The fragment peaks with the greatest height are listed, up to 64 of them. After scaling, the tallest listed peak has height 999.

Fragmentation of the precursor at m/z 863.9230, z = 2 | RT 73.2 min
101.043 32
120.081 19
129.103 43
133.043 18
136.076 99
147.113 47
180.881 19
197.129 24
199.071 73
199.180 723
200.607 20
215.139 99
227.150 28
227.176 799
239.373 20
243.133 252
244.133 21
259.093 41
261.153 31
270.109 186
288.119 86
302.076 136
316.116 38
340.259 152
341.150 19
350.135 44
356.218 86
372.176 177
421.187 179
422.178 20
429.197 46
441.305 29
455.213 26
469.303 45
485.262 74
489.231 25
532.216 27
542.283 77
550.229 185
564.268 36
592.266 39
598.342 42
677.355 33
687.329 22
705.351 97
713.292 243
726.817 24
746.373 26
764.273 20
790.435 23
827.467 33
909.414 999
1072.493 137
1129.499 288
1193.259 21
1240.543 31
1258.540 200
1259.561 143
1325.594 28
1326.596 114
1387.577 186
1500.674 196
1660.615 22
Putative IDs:
1. IILEEGYPVYEC(cam)NK (99%)
Mods: carbamidomethylation on C12
Molecular formula: C78H119N17O25S
Calculated monoisotopic mass: 1725.8284 Da
Error: +1.8 ppm
Share of listed intensity explained: 78%
Bond coverage: 10 of 13
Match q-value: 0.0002
Precursor neutral mass: 1725.831 Da
Stretches of unproven order: G6-Y7, P8-V9
Assigned peaks:
- 129.103: y1-H2O
- 133.043: imm. C(cam)
- 136.076: imm. Y
- 147.113: y1
- 197.129: PV internal
- 199.180: a2
- 215.139: LE-CO internal
- 227.176: b2
- 243.133: LE internal
- 244.133: y2-NH3
- 259.093: EE internal
- 261.153: y2
- 316.116: EEG internal
- 340.259: b3
- 350.135: EGY internal
- 356.218: ILE internal
- 372.176: LEE internal
- 421.187: y3
- 429.197: LEEG internal
- 441.305: a4
- 455.213: y7 2+
- 469.303: b4
- 485.262: ILEE internal
- 489.231: PVYE internal
- 532.216: y4-H2O
- 550.229: y4
- 598.342: b5
- 713.292: y5
- 909.414: y7
- 1129.499: y9
- 1240.543: y10-H2O
- 1258.540: y10
- 1387.577: y11
- 1500.674: y12

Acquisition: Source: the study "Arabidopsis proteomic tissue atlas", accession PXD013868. In terms of species, the sample is from Arabidopsis thaliana. Tissues homogenized, trypsin digested; full proteome fractionated by hydrophilic strong anion exchange (24 fractions), phosphopeptides IMAC-enriched and basic RP fractionated; native SEC (Superose 6, 80 fractions); DDA on Q Exactive HF. Recorded for this sample: strain: Columbia-0; genotype: wild type. Peptides were produced with trypsin as the protease. Mass spectrometer: Q Exactive HF. Fragmentation method: HCD.